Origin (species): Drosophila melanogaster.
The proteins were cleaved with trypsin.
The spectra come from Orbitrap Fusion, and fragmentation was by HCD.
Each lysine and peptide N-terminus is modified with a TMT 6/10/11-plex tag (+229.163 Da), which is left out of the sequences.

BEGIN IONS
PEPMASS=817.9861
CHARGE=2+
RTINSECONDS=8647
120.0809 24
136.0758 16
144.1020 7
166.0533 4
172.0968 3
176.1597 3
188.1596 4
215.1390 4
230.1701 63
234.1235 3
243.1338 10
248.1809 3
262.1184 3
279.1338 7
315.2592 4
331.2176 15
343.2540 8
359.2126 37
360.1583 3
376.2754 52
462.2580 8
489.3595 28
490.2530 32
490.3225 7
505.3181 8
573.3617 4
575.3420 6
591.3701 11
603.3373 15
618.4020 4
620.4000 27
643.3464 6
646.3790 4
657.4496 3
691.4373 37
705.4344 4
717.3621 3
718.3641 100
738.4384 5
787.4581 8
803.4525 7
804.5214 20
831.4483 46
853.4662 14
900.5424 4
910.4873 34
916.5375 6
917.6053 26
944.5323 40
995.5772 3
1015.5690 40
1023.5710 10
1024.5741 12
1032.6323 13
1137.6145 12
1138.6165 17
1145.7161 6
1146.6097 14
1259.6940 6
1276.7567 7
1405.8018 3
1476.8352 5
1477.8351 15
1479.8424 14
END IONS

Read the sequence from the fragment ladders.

The neutral mass of the precursor (m/z 817.9861, 2+) is 1633.958 Da.

y ladder as read from the C-terminus, with water plus a proton (19.018) as the base:
y1 376.2754: +357.2576 = K(+229.16)
y2 489.3595: +113.0841 = L/I
y3 620.4000: +131.0405 = M
y4 691.4373: +71.0373 = A
y5 804.5214: +113.0841 = L/I
y6 917.6053: +113.0839 = L/I
y7 1032.6323: +115.0270 = D
y8 1145.7161: +113.0838 = L/I
y9 1276.7567: +131.0406 = M
Mass difference, last y ion to MH+: 358.21 = E with the terminal +229.16

b series, N-terminal residue first, counted from a proton (1.007):
b1 359.2126: +358.2053 = E with the terminal +229.16
b2 490.2530: +131.0404 = M
b3 603.3373: +113.0843 = L/I
b4 718.3641: +115.0268 = D
b5 831.4483: +113.0842 = L/I
b6 944.5323: +113.0840 = L/I
b7 1015.5690: +71.0367 = A
b8 1146.6097: +131.0407 = M
b9 1259.6940: +113.0843 = L/I
The gap from the last b ion to the whole peptide (MH+, less water) is 357.26, which corresponds to K(+229.16)

Answer: the peptide is EMLDLLAMLK, with calculated mass 1633.955 Da. The masses do not tell L from I, so that choice is not read from the ladders.

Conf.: 99%
Peak identities: 230.1701 [intact tag], 331.2176 [a1], 359.2126 [b1], 360.1583 [int MLD], 376.2754 [y1], 462.2580 [a2], 489.3595 [y2], 490.2530 [b2], 573.3617 [y8^2], 575.3420 [a3], 603.3373 [b3], 620.4000 [y3], 691.4373 [y4], 718.3641 [b4], 803.4525 [a5], 804.5214 [y5], 831.4483 [b5], 916.5375 [a6], 917.6053 [y6], 944.5323 [b6], 1015.5690 [b7], 1032.6323 [y7], 1145.7161 [y8], 1146.6097 [b8], 1259.6940 [b9], 1276.7567 [y9]